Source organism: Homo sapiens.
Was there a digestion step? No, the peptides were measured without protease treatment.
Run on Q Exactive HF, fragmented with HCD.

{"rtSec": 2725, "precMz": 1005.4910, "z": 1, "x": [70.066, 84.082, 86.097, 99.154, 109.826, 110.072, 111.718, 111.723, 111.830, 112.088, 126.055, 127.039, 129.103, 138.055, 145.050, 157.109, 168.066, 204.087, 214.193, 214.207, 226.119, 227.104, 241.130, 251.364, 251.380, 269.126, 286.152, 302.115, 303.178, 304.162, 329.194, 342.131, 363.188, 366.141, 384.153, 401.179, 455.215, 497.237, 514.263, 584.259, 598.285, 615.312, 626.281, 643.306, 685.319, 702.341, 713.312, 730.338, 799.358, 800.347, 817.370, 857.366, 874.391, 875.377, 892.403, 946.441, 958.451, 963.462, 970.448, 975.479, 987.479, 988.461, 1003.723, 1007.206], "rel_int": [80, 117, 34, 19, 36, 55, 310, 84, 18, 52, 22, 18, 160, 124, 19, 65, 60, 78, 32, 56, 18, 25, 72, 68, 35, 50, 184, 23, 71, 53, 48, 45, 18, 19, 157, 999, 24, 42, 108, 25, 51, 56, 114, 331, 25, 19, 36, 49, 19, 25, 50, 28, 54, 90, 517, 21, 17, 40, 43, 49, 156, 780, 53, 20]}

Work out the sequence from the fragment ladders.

The uncharged mass of the precursor at m/z 1005.4910 (1+) is 1004.484 Da.

b series | from N-terminus | start H+ (1.007):
b2 286.152: +285.145 = a gap that may be E + R, or V + W (this step gives no order)
b3 401.179: +115.027 = D
b4 514.263: +113.084 = L/I
b5 643.306: +129.043 = E
b6 730.338: +87.032 = S
b7 817.370: +87.032 = S
b8 874.391: +57.021 = G
The whole peptide (MH+ - H2O) lies 113.09 above the last b ion, matching L/I

Result: [gap 285.145]DLESSGL, incomplete where a mass is shown. Mass does not tell L from I, so L stands for either.

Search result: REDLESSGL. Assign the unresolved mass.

RE weighs 285.144, for the gap of 285.145.
Calculated mass 1004.477 Da; observed 1004.484 Da.

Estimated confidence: very strong, 99%
Peaks accounted for: imm(L/I) at 86.10; imm(R-NH3) at 112.09; b(2) at 286.15; y(4) at 363.19; b(3) at 401.18; b(4)-NH3 at 497.24; b(4) at 514.26; a(5) at 615.31; b(5)-NH3 at 626.28; b(5) at 643.31; a(6) at 702.34; b(6)-NH3 at 713.31; b(6) at 730.34; b(7)-H2O at 799.36; b(7)-NH3 at 800.35; b(7) at 817.37; b(8)-NH3 at 857.37; b(8) at 874.39; parent-H2O at 987.48; parent-NH3 at 988.46